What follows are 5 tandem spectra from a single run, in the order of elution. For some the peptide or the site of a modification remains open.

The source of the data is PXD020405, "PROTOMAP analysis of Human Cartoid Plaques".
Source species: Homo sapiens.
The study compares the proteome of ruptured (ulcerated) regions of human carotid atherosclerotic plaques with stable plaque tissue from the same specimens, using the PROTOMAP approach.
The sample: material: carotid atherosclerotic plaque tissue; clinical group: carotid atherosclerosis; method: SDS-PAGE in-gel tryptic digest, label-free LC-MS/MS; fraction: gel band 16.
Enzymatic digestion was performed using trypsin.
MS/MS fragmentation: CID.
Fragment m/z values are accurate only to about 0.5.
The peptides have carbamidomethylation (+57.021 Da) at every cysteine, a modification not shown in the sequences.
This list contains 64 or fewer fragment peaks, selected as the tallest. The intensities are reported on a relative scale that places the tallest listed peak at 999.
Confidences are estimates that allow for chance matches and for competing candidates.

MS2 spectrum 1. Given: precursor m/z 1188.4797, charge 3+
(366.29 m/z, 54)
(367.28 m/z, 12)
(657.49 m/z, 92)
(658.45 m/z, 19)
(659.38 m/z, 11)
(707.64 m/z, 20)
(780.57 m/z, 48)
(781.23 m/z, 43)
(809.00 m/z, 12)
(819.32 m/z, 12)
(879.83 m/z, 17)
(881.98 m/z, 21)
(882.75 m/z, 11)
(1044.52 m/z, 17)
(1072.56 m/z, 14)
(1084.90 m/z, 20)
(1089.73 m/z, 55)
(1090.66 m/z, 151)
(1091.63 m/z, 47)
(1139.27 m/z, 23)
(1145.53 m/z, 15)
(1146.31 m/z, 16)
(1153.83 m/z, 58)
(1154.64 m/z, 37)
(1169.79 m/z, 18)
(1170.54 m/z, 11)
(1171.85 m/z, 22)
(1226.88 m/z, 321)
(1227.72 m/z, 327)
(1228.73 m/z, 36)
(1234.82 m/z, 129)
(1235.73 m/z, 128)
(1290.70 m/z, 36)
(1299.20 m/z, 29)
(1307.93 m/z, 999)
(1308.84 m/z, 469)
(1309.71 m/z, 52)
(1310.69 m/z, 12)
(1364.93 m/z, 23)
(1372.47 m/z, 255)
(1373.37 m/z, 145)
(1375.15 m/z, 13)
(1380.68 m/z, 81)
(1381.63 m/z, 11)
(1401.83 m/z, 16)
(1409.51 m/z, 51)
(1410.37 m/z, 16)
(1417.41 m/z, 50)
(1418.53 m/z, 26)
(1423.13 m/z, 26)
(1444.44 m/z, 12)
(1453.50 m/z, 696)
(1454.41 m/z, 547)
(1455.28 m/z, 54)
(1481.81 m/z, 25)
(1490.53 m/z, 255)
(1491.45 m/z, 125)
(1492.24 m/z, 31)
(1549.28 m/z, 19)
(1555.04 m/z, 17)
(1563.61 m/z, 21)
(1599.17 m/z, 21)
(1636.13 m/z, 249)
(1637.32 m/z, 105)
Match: unidentified

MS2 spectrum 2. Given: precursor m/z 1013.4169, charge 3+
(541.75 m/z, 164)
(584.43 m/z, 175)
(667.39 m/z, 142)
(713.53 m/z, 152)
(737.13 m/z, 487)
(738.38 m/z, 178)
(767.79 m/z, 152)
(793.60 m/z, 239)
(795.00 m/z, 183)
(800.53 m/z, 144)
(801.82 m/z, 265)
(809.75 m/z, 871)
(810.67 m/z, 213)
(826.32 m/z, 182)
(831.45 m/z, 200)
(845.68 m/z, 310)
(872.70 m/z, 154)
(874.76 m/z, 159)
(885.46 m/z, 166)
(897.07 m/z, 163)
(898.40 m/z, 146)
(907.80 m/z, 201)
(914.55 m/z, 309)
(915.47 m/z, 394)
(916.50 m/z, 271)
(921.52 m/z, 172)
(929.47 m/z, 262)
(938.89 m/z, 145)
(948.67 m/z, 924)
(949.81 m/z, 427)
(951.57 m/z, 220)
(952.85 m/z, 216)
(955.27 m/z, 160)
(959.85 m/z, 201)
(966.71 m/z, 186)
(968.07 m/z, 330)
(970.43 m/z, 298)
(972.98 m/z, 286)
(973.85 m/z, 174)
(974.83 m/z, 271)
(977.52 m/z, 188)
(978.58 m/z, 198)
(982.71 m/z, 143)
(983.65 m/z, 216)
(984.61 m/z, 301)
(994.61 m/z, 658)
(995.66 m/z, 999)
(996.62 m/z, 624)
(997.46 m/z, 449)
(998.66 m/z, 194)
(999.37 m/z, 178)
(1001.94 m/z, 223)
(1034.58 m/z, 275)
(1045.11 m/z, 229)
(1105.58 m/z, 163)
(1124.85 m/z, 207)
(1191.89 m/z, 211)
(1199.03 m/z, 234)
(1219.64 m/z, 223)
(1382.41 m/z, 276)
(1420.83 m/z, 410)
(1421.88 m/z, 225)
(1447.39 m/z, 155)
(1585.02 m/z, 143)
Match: TECEGKREDEGEPGDEGQLEDEGSQEK selected as M+1 (outside chance, 20%); alternatively TECEGKREDEGEPGDEGQ[Deamidated]LEDEGSQEK (outside chance, 5%)
Fragment annotation, assuming the first: y8 921.52; y9 1034.58; y11 1219.64; y15++ 809.75; b9 1105.58; b15++ 845.68; b17-H2O++ 929.47

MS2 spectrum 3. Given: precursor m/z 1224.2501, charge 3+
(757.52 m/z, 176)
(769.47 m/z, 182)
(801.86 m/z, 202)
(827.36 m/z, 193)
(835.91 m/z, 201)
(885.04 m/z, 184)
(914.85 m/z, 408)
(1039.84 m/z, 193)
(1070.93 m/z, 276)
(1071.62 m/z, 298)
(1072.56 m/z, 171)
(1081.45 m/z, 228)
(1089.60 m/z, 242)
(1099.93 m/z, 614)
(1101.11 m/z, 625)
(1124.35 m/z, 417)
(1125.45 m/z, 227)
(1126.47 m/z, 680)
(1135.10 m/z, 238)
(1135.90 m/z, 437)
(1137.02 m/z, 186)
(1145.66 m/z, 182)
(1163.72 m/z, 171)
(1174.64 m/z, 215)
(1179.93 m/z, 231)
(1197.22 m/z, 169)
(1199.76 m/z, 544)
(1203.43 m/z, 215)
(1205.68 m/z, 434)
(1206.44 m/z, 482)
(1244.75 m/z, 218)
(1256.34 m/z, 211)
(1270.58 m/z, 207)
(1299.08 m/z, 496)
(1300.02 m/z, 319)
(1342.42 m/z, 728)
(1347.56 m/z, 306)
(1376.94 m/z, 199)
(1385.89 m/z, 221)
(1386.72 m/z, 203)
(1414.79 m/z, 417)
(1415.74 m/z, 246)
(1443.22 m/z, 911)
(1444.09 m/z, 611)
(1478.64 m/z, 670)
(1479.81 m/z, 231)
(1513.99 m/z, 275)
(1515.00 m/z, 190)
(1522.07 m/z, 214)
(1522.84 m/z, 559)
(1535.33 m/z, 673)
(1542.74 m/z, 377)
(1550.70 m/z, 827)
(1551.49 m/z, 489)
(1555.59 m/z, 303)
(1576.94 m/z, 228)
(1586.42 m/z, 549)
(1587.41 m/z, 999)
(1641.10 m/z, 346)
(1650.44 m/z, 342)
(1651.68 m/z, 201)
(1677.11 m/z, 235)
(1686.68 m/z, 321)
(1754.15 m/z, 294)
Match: none found

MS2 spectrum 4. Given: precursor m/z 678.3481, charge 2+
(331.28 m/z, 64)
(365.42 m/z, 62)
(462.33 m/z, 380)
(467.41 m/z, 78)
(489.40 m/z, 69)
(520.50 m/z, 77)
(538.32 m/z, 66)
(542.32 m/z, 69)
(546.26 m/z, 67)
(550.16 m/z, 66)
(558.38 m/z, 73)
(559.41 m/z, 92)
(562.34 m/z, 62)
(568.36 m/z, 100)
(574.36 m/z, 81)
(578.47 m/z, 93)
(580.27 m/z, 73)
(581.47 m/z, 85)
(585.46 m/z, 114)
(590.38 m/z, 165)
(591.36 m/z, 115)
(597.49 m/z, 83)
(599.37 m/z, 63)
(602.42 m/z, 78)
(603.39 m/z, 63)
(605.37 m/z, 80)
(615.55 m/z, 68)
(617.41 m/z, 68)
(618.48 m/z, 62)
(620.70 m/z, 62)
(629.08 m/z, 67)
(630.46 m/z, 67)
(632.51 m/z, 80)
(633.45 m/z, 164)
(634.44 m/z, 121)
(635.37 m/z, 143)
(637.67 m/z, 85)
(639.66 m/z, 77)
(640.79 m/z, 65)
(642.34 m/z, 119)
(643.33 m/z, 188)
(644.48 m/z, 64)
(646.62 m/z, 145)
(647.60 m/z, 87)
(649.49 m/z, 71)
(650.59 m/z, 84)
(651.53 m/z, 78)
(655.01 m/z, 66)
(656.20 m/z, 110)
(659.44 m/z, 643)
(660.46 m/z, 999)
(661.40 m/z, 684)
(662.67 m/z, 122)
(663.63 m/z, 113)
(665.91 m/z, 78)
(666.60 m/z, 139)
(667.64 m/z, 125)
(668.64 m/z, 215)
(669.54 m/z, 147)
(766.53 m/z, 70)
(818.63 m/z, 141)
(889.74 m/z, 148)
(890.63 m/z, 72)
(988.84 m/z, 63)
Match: YGM[Oxidation]VAQ[Deamidated]VTQTLK (favoured, 75%)
Fragment annotation: y4 489.40; y5 590.38; y7 818.63; y8 889.74; y9 988.84; b4 467.41; b5 538.32; b7 766.53; b5-H2O 520.50; b6-H2O 649.49; y8 13C 890.63

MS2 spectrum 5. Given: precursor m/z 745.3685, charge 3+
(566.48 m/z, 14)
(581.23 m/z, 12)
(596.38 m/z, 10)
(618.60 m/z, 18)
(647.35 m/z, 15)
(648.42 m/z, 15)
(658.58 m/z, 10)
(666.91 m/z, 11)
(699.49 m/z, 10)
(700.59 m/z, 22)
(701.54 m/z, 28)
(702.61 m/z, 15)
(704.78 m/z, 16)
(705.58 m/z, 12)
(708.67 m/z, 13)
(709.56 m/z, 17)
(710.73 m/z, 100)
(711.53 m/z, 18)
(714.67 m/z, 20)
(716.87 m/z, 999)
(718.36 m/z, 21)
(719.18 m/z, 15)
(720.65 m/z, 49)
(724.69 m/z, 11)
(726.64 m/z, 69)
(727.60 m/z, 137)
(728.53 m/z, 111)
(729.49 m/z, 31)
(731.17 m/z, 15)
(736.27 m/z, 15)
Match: no reliable match